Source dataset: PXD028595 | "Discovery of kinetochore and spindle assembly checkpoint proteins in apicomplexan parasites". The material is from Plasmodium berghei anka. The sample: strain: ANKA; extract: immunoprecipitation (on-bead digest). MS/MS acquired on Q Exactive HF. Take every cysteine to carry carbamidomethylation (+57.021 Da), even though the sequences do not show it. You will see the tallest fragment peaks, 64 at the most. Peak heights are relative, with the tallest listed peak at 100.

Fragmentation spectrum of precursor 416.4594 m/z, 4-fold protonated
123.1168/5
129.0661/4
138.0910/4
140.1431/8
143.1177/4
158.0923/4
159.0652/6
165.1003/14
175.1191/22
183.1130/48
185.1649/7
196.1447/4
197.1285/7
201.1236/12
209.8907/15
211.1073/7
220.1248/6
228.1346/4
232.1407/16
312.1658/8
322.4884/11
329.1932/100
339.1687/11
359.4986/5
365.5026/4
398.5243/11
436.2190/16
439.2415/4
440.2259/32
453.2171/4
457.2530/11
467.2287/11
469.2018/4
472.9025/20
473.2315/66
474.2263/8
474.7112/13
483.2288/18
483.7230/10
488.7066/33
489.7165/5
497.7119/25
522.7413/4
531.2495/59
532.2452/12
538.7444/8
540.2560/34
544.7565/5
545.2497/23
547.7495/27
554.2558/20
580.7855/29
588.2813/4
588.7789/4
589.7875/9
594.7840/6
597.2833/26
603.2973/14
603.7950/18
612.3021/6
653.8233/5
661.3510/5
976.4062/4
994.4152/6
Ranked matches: unknown
Neutral mass: 1661.808 Da